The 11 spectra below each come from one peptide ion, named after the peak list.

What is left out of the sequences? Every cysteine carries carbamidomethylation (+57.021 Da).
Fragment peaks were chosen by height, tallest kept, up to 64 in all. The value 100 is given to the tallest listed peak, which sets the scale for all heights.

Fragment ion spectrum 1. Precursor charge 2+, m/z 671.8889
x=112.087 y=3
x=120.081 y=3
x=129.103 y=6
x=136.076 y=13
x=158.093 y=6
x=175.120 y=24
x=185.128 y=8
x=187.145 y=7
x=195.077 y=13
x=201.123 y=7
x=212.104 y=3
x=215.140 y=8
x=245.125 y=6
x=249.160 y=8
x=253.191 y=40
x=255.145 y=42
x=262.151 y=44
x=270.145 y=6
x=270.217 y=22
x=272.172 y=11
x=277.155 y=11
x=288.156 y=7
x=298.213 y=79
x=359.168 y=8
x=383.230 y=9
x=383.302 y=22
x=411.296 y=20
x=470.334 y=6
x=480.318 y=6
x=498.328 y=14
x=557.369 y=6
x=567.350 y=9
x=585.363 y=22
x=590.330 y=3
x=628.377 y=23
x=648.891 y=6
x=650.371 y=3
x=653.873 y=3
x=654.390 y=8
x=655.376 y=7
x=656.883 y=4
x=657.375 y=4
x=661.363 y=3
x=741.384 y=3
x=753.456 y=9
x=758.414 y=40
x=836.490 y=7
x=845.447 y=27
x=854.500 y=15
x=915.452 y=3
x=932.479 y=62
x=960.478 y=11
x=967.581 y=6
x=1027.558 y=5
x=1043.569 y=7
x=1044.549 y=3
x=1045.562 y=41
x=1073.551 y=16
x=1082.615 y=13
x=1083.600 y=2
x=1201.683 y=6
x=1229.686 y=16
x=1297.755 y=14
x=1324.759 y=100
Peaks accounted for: 175.120 = y1; 272.172 = y2; 758.414 = y6; 1229.686 = y11; 201.123 = b2; 585.363 = b6; 158.093 = y1-NH3; 255.145 = y2-NH3; 741.384 = y6-NH3; 567.350 = b6-H2O; 557.369 = a6; 112.087 = imm R-NH3
ID: ISVVSVETKQPR
Match confidence: fairly confident
Chemical formula: C58H103N17O19
Taxon: Sordaria macrospora

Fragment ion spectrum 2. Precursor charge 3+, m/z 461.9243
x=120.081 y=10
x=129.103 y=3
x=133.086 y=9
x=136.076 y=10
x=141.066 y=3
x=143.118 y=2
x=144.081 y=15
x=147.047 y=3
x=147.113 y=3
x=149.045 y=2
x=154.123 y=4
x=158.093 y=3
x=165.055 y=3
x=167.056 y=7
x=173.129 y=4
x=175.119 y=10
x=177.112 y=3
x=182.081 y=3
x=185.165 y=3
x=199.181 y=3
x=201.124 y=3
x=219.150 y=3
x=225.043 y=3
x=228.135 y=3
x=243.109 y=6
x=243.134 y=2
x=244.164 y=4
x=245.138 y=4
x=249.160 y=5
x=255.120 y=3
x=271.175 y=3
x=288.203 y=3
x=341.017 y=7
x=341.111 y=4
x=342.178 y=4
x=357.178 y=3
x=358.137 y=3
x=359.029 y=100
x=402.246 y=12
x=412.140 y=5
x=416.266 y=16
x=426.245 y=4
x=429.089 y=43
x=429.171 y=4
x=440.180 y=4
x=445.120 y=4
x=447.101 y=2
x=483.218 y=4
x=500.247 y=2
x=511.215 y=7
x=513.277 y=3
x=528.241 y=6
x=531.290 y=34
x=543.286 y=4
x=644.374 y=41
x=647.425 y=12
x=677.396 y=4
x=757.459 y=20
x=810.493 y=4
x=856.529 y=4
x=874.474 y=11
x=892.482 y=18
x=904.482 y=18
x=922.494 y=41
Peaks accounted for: 175.119 = y1; 288.203 = y2; 402.246 = y3; 531.290 = y4; 644.374 = y5; 757.459 = y6; 856.529 = y7; 358.137 = b4; 429.171 = b5; 528.241 = b6; 158.093 = y1-NH3; 271.175 = y2-NH3; 513.277 = y4-H2O; 341.111 = b4-NH3; 511.215 = b6-NH3; 500.247 = a6; 228.135 = internal GAV; 243.109 = internal NGA; 342.178 = internal NGAV; 357.178 = internal LEN
ID: ADNGAVVLLENLR
Match confidence: confident
Chemical formula: C59H102N18O20
Taxon: Sordaria macrospora

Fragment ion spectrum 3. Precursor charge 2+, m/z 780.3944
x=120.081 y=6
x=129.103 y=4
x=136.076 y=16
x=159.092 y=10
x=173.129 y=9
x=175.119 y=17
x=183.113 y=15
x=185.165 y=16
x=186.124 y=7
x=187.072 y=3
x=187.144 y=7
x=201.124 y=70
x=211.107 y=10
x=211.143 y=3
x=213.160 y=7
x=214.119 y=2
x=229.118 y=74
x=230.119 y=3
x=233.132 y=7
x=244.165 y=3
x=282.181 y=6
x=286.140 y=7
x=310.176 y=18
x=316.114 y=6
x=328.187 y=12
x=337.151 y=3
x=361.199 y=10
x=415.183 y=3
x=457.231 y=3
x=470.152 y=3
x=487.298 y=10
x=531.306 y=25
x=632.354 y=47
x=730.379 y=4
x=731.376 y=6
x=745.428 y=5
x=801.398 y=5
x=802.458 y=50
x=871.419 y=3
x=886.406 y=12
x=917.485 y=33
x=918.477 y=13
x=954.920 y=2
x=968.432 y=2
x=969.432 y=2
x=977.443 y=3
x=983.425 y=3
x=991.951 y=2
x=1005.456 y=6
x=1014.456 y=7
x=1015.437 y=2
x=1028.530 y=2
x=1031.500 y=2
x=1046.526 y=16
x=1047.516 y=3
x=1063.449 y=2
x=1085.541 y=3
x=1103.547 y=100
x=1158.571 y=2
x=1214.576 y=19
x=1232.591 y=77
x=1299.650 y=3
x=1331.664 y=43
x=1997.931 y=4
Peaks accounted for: 175.119 = y1; 361.199 = y2; 531.306 = y4; 632.354 = y5; 745.428 = y6; 802.458 = y7; 917.485 = y8; 1046.526 = y9; 1103.547 = y10; 1232.591 = y11; 1331.664 = y12; 229.118 = b2; 328.187 = b3; 457.231 = b4; 1085.541 = y10-H2O; 1214.576 = y11-H2O; 211.107 = b2-H2O; 310.176 = b3-H2O; 201.124 = a2; 187.072 = internal EG; 286.140 = internal VEG; 316.114 = internal EGE; 415.183 = internal VEGE; 159.092 = imm W
ID: EVVEGEDGITGLWR
Match confidence: fairly confident
Chemical formula: C68H106N18O24
Taxon: Sordaria macrospora

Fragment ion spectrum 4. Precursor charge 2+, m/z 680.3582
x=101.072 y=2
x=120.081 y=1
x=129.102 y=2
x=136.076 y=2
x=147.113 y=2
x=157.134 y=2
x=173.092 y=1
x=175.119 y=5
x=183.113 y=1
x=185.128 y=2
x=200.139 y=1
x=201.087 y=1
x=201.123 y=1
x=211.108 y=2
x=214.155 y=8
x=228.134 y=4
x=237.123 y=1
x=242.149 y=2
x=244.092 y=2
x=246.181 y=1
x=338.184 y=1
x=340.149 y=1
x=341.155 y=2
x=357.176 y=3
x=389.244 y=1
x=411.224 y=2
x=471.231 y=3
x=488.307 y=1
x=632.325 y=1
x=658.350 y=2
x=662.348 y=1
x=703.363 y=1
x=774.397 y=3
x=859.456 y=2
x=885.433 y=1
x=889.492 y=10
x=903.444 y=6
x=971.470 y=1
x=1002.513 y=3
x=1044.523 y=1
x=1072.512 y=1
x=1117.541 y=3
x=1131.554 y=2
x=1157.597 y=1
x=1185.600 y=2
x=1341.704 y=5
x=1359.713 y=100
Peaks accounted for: 175.119 = y1; 889.492 = y8; 201.087 = b2; 471.231 = b4; 971.470 = b9; 1072.512 = b10; 1185.600 = b11; 173.092 = a2; 1044.523 = a10; 1359.713 = parent; 120.081 = imm F
ID: [Acetyl]-ASNRPAAFNTLR
Match confidence: fairly confident
Chemical formula: C58H94N20O18
Taxon: Sordaria macrospora

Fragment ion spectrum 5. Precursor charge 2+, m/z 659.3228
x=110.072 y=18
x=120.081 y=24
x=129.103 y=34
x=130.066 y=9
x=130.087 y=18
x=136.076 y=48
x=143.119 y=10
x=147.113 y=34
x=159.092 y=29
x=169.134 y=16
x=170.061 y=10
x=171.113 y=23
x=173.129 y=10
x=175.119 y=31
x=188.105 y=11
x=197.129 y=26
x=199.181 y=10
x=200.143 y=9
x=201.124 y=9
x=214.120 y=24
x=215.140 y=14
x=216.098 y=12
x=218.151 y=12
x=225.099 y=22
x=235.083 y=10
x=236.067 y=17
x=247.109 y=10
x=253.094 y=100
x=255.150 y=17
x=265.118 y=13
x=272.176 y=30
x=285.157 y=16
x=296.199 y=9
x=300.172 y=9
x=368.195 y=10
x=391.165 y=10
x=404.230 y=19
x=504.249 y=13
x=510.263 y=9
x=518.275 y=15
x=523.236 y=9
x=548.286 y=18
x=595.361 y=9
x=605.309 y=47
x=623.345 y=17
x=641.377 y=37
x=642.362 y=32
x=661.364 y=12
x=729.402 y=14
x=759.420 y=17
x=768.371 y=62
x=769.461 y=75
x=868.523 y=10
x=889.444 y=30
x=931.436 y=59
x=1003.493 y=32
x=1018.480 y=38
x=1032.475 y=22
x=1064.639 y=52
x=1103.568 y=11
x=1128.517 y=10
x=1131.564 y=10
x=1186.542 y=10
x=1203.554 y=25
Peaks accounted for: 175.119 = y1; 729.402 = y7; 889.444 = y8; 1018.480 = y9; 1131.564 = y10; 300.172 = b2; 272.176 = a2; 159.092 = imm W
ID: WLECGAQNLAR
Match confidence: fairly confident
Chemical formula: C56H88N18O17S
Taxon: Sordaria macrospora

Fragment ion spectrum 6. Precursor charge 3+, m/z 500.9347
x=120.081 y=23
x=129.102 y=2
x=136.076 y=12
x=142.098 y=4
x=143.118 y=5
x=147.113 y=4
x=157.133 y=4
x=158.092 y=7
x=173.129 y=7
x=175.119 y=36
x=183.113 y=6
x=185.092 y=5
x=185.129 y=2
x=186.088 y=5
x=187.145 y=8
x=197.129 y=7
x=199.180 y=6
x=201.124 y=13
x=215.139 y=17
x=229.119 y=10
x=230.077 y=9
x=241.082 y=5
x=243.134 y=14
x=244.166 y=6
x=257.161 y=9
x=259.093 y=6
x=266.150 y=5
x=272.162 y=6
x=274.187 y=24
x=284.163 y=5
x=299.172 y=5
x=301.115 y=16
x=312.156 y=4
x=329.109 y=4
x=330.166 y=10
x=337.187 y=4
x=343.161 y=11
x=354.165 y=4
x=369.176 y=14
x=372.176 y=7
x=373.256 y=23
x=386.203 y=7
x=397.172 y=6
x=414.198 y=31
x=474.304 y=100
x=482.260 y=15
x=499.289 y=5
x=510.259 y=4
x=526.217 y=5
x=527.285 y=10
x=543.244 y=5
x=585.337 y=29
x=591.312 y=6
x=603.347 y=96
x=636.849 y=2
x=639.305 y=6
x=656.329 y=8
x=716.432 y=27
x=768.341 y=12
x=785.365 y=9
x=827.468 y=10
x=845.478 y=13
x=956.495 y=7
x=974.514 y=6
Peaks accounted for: 175.119 = y1; 274.187 = y2; 373.256 = y3; 474.304 = y4; 603.347 = y5; 716.432 = y6; 845.478 = y7; 974.514 = y8; 636.849 = y11^2; 229.119 = b2; 343.161 = b3; 414.198 = b4; 527.285 = b5; 656.329 = b6; 785.365 = b7; 158.092 = y1-NH3; 257.161 = y2-NH3; 585.337 = y5-H2O; 827.468 = y7-H2O; 956.495 = y8-H2O; 397.172 = b4-NH3; 510.259 = b5-NH3; 639.305 = b6-NH3; 768.341 = b7-NH3; 201.124 = a2; 386.203 = a4; 499.289 = a5; 157.133 = internal AL-CO; 185.129 = internal AL; 186.088 = internal NA; 215.139 = internal LE-CO; 230.077 = internal DN; 241.082 = internal EE-H2O; 243.134 = internal LE; 259.093 = internal EE; 299.172 = internal NAL; 301.115 = internal DNA; 312.156 = internal ETV-H2O; 330.166 = internal ETV; 354.165 = internal LEE-H2O; 372.176 = internal LEE
ID: LDNALEELETVVR
Match confidence: confident
Chemical formula: C64H109N17O24
Taxon: Sordaria macrospora

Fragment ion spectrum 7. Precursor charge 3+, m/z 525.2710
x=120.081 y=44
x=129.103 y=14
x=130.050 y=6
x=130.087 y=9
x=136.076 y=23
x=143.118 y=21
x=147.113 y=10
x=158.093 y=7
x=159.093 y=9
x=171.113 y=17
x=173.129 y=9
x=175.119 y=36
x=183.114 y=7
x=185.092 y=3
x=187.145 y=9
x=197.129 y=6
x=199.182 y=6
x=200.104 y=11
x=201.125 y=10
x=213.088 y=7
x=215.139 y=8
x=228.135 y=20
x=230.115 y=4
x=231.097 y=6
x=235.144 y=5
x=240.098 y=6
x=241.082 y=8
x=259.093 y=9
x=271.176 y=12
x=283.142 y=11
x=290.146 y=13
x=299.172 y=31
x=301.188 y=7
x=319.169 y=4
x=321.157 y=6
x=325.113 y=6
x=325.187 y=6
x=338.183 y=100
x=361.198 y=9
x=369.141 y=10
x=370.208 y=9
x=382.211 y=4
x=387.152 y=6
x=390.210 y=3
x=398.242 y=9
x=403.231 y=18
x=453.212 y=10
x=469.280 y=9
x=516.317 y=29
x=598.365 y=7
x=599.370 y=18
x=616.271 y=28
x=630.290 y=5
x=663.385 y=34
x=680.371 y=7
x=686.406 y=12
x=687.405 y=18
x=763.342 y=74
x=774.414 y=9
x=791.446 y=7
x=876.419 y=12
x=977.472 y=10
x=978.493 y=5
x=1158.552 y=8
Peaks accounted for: 175.119 = y1; 338.183 = y2; 453.212 = y3; 616.271 = y4; 763.342 = y5; 876.419 = y6; 977.472 = y7; 171.113 = b2; 228.135 = b3; 299.172 = b4; 398.242 = b5; 469.280 = b6; 158.093 = y1-NH3; 321.157 = y2-NH3; 1158.552 = y9-H2O; 680.371 = b8-H2O; 143.118 = a2; 271.176 = a4; 187.145 = internal TL-CO; 197.129 = internal TL-H2O; 200.104 = internal AQ; 215.139 = internal TL; 230.115 = internal QT; 370.208 = internal AVAQ; 120.081 = imm F; 136.076 = imm Y
ID: VAGAVAQTLFYDYR
Match confidence: confident
Chemical formula: C73H108N18O21
Taxon: Sordaria macrospora

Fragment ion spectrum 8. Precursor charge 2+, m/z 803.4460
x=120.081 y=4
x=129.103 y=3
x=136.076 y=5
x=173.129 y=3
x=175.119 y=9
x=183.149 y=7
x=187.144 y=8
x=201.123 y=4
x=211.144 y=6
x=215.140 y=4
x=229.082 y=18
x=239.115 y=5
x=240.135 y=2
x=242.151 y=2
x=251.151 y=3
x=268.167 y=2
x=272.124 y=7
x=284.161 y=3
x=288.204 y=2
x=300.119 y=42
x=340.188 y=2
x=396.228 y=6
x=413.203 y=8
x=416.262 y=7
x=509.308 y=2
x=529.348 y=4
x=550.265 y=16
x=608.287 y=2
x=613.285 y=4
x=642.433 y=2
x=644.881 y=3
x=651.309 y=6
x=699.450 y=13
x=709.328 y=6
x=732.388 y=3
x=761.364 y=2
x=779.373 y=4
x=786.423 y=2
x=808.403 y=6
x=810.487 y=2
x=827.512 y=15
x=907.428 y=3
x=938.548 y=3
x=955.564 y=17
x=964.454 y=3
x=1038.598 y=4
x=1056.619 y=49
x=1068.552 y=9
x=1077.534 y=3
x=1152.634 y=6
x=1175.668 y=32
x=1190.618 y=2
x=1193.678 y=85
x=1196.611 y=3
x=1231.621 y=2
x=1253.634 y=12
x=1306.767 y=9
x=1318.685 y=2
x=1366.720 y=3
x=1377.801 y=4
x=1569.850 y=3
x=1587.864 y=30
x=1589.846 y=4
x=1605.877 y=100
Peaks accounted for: 175.119 = y1; 416.262 = y4; 529.348 = y5; 827.512 = y8; 1056.619 = y10; 550.265 = b5; 779.373 = b7; 1077.534 = b10; 1190.618 = b11; 810.487 = y8-NH3; 1038.598 = y10-H2O; 761.364 = b7-H2O; 1605.877 = parent; 136.076 = imm Y
ID: SYNKGQTAARLAVAR
Match confidence: fairly confident
Could also be: SYNKGTQAARLAVAR [doubtful]
These differ by one swap of neighbours.
Chemical formula: C68H116N24O21
Taxon: Sordaria macrospora

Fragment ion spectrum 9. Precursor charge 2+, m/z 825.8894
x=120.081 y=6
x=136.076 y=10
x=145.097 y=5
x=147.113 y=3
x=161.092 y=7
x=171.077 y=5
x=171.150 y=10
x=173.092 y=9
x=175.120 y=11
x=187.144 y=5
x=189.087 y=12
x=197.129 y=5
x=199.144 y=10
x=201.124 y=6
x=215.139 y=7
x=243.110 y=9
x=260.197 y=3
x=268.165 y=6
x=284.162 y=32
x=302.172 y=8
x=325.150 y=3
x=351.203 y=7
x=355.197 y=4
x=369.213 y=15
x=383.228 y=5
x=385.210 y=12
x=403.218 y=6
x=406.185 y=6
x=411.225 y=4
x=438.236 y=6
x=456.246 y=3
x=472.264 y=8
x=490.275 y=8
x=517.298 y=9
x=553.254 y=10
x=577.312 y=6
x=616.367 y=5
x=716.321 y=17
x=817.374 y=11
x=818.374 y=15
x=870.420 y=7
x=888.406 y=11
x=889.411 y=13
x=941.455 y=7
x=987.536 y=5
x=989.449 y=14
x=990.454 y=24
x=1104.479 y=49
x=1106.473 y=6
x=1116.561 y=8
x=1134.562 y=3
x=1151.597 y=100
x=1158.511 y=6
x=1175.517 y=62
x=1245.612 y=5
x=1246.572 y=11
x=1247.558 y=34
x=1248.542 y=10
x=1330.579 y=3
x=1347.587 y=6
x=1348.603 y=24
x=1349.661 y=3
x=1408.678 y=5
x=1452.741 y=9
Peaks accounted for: 147.113 = y1; 260.197 = y2; 517.298 = y4; 616.367 = y5; 987.536 = y8; 1245.612 = y10; 1408.678 = y11; 243.110 = b3; 136.076 = imm Y
ID: GGQYEEEELVQEIK
Match confidence: fairly confident
Chemical formula: C71H111N17O28
Taxon: Sordaria macrospora

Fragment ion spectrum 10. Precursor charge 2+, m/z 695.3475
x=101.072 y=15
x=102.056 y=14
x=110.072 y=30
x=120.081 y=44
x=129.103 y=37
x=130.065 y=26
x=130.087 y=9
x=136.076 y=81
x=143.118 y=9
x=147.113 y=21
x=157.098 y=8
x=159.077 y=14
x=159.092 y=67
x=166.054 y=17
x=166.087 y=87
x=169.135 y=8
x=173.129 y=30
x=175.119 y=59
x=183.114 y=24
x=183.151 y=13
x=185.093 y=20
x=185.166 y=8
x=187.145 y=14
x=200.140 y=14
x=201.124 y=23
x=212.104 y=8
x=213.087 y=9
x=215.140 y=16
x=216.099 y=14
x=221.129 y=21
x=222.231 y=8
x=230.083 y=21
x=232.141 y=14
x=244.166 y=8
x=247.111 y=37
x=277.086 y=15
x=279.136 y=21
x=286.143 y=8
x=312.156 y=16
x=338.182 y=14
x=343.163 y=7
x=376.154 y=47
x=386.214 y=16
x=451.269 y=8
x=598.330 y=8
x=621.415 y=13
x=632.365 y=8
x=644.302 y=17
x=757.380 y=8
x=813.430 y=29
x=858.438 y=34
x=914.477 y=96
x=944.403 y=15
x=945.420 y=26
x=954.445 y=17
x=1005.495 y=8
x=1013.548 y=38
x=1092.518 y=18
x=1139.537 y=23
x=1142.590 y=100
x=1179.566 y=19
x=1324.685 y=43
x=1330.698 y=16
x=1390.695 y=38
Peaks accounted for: 175.119 = y1; 386.214 = y3; 644.302 = y5; 757.380 = y6; 858.438 = y7; 1005.495 = y8; 1092.518 = y9; 1179.566 = y10; 183.151 = a2; 102.056 = imm E; 120.081 = imm F
ID: LPSSFTIEEPNR
Match confidence: fairly confident
Chemical formula: C61H96N16O21
Taxon: Sordaria macrospora
Looks chimeric with: VM[Oxidation]EVTSQFLYR (2+, m/z 694.85): 247.111 = b2; 338.182 = y2; 376.154 = b3; 451.269 = y3; 598.330 = y4; 813.430 = y6; 914.477 = y7; 1013.548 = y8; 1142.590 = y9

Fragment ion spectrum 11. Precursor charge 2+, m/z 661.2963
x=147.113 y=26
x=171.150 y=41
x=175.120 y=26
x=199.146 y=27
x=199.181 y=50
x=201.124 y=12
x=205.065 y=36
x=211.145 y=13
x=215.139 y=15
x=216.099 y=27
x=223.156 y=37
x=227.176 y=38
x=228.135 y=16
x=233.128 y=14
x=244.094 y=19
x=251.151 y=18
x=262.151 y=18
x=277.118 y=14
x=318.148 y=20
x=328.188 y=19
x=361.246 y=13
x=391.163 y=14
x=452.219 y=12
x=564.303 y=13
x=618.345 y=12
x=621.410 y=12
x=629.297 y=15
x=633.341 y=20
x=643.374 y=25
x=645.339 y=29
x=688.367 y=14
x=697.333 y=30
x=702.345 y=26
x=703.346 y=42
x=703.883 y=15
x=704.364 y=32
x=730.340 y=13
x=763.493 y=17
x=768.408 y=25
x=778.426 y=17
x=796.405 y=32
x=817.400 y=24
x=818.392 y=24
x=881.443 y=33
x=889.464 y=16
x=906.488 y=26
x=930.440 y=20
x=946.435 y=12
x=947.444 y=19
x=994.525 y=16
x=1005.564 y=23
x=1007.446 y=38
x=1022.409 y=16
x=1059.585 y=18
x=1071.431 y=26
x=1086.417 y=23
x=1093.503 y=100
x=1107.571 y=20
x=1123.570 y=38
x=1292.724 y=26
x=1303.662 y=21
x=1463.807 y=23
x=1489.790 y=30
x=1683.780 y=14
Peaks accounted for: 175.120 = y1; 262.151 = y2; 1071.431 = y9; 251.151 = b2; 1007.446 = y9-CH4SO; 223.156 = a2; 629.297 = parent-CH4SO^2
ID: HIDLGFDM[Oxidation]DSR
Match confidence: fairly confident
Chemical formula: C55H84N16O20S
Taxon: Sordaria macrospora

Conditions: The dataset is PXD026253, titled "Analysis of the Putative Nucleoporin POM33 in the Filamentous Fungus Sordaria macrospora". The sample analysed here came from Sordaria macrospora. The study asks which proteins interact with the putative nucleoporin POM33 in Sordaria macrospora, and whether it anchors the STRIPAK complex. TagRFP-T pulldowns from a POM33-TagRFP-T complemented deletion strain were compared with a free TagRFP-T control strain, with three biological replicates in two independent experiments, followed by label-free quantification. Proteolysis: trypsin. Measured on Q Exactive HF. Peaks come from MaxQuant's processed lists, in which most multiply charged fragments are given as 1+.